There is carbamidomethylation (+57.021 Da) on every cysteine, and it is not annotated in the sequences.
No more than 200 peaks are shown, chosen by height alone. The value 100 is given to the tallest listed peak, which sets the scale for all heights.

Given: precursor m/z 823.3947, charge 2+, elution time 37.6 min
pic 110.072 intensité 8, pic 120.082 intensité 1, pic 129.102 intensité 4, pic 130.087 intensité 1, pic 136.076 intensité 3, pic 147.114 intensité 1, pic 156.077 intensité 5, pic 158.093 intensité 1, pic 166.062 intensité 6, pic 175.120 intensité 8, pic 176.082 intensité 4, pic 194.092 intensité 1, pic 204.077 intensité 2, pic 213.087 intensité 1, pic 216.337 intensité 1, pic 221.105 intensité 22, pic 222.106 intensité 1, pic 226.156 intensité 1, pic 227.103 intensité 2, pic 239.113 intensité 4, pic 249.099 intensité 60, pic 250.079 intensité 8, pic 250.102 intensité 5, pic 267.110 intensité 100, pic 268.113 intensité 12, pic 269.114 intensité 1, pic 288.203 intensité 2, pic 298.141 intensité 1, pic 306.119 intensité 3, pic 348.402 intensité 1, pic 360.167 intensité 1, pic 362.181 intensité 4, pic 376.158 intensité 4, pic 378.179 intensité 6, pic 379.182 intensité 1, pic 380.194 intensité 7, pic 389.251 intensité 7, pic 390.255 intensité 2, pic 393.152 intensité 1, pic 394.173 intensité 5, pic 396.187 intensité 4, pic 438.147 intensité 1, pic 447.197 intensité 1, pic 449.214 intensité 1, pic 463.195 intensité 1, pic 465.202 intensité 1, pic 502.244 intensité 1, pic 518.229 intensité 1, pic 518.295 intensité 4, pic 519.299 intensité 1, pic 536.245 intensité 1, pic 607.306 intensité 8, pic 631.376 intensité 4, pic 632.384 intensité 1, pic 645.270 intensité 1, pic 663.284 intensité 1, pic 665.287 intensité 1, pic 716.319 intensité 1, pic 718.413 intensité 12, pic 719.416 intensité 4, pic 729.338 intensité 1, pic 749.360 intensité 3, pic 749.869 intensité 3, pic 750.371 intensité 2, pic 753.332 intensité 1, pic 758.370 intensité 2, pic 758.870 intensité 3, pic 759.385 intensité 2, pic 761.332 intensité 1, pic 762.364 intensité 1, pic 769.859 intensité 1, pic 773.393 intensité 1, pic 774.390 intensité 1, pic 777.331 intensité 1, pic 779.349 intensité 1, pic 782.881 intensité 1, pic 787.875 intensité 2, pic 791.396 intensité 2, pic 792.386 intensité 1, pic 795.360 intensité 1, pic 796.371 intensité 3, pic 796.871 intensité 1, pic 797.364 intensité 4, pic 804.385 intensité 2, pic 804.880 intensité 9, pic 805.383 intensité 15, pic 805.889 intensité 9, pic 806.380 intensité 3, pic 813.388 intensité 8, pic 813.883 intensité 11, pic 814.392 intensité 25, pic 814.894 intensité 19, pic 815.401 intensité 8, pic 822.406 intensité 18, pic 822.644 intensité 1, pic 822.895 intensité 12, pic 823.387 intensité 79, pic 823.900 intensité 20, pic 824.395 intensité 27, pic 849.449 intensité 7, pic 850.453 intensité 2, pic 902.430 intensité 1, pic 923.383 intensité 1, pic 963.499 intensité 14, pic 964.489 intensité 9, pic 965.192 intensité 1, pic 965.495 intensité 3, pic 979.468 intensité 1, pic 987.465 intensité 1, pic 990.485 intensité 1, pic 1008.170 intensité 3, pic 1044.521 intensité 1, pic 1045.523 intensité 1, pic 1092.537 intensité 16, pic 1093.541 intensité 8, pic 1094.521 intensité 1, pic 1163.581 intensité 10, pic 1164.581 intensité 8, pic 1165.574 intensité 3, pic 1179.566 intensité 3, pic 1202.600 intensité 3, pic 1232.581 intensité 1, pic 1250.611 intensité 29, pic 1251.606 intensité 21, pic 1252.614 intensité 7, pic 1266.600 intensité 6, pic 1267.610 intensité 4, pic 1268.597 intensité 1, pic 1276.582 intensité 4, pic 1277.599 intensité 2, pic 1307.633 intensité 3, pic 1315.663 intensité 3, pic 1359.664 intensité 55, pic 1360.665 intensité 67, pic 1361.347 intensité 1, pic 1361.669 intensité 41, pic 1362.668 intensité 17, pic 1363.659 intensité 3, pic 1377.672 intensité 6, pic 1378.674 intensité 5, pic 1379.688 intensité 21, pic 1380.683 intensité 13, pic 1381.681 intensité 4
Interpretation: EHISAENM[Oxidation]SLETLR
How sure: confident, 99%
Bond coverage: 10 of 13
Residues whose order the peaks leave open: A5-M8
Interpreted peaks: 110.072 immonium H, 158.093 y1-NH3+, 175.120 y1+, 239.113 a2+, 249.099 b2-H2O+, 250.102 b2-H2O+ isotope, 267.110 b2+, 268.113 b2+ isotope, 269.114 b2+ 2nd isotope, 288.203 y2+, 362.181 b3-H2O+, 380.194 b3+, 389.251 y3+, 390.255 y3+ isotope, 449.214 b4-H2O+, 518.295 y4+, 519.299 y4+ isotope, 631.376 y5+, 632.384 y5+ isotope, 718.413 y6+, 719.416 y6+ isotope, 749.869 y13-H2O++, 750.371 y13-H2O++ isotope, 758.870 y13++, 791.396 precursor-CH4SO++, 814.392 precursor-H2O++, 814.894 precursor-H2O++ isotope, 815.401 precursor-H2O++ 2nd isotope, 1179.566 y10+, 1202.600 y11-CH4SO+, 1266.600 y11+, 1267.610 y11+ isotope, 1379.688 y12+, 1380.683 y12+ isotope, 1381.681 y12+ 2nd isotope

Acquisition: This one is from Homo sapiens. Digestion: trypsin. Fragmented by HCD.